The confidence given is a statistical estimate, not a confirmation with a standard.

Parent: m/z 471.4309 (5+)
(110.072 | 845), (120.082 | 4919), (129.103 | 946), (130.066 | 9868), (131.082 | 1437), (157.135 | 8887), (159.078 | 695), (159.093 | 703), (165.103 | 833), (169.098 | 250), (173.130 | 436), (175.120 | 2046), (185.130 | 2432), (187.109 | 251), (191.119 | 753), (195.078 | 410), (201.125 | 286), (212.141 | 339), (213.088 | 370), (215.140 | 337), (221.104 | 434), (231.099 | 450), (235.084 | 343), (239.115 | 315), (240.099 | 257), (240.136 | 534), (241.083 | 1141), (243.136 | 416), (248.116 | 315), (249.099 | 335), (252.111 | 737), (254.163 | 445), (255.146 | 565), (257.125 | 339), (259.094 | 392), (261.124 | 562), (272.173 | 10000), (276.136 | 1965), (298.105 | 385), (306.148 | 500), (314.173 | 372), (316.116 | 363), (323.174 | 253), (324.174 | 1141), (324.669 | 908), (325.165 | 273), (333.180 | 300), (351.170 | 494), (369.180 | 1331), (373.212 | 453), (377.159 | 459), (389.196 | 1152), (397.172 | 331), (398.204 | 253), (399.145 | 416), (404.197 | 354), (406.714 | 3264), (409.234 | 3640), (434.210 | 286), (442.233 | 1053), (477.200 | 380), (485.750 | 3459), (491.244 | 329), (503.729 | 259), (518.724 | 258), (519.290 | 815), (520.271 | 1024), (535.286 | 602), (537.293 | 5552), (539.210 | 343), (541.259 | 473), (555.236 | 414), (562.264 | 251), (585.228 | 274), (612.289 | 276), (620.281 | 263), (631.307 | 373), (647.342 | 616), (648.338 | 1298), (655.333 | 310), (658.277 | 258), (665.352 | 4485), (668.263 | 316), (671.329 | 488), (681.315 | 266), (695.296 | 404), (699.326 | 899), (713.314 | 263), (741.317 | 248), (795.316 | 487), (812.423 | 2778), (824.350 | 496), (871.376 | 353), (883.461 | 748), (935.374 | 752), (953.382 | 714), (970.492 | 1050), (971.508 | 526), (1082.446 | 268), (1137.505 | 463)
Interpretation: AIEEGVNHM[Oxidation]WTVSAFQQHPR
Confidence: 99%
Chemical formula: C103H153N31O31S
Precursor error: +4.7 ppm
Share of listed intensity explained: 67%
Backbone bonds with an ion: 11 of 19
Residues the ladder does not order: A1-I2, E4-T11
Assignments: imm H 110.07, imm F 120.08, internal SA-CO 131.08, a_2 157.14, internal SA 159.08, imm W 159.09, internal VS-H2O 169.10, internal TV-CO 173.13, y_1 175.12, b_2 185.13, internal VS 187.11, internal TV 201.13, internal IE-CO 215.14, internal EE-CO 231.10, internal EE-H2O 241.08, internal IE 243.14, internal NH 252.11, y_2-H2O 254.16, y_2-NH3 255.15, internal QQ 257.13, internal EE 259.09, y_2 272.17, internal FQ 276.14, internal EEG-H2O 298.11, internal SAF 306.15, b_3 314.17, internal EEG 316.12, y_5-NH3^2 324.67, y_5^2 333.18, y_6-NH3^2 398.20, internal NHM[Oxidation] 399.15, internal FQQ 404.20, y_6^2 406.71, y_3 409.23, internal SAFQ 434.21, y_7^2 442.23, y_8^2 485.75, y_4-NH3 520.27, y_9^2 535.29, y_4 537.29, internal FQQH 541.26, internal NHM[Oxidation]W 585.23, y_5 665.35, y_6 812.42, y_7 883.46, y_8 970.49

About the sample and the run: Taxon: Homo sapiens. Proteins were digested with trypsin. Spectra were acquired by HCD fragmentation.